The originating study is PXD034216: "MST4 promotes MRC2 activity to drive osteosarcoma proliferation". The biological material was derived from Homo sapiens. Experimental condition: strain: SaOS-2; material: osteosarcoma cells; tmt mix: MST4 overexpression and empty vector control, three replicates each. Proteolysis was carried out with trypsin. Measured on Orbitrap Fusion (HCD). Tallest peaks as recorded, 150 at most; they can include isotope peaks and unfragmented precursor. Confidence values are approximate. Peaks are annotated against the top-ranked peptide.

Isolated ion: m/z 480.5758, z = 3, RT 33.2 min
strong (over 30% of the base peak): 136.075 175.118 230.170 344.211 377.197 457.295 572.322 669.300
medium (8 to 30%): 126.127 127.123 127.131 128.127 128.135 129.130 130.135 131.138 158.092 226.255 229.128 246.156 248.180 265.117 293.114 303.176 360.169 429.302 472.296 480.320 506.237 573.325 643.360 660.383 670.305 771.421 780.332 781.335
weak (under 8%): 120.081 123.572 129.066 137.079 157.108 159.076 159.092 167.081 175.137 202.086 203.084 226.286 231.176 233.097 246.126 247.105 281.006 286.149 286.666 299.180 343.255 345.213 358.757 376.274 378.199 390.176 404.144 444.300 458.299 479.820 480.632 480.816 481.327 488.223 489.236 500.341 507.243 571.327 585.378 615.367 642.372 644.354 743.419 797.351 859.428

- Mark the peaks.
  * 175.118 = y1 +R
* 246.156 = y2 +A
* 377.197 = y3 +M
* 506.237 = y4 +E
* 669.300 = y5 +Y
* 797.351 = y6 +Q
* 344.211 = b1 +(tmt)-N
* 457.295 = b2 +L
* 572.322 = b3 +D
* 643.360 = b4 +A
* 771.421 = b5 +Q
* 157.108 = y1-18
* 158.092 = y1-17
* 229.128 = y2-17
* 360.169 = y3-17
* 488.223 = y4-18
* 780.332 = y6-17
* 390.176 = y6-18(2+)
* 429.302 = a2
* 615.367 = a4
* 743.419 = a5
* 203.084 = internal MA
* 265.117 = internal YE-28
* 293.114 = internal YE
* 136.075 = imm(Y)
* 230.170 = cleaved tag
* 126.127 = reporter
* 127.123 = reporter
* 127.131 = reporter
* 128.127 = reporter
* 128.135 = reporter
* 129.130 = reporter
* 130.135 = reporter
* 131.138 = reporter
* 137.079 = imm(Y) M+1
* 231.176 = cleaved tag M+1
* 345.213 = b1 M+1
* 378.199 = y3 M+1
* 458.299 = b2 M+1
* 507.243 = y4 M+1
* 573.325 = b3 M+1
* 670.305 = y5 M+1
* 781.335 = y6-17 M+1

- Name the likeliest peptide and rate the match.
  1) (tmt)-NLDAQYEMAR (confidence 99%)

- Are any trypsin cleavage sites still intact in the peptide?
  Zero.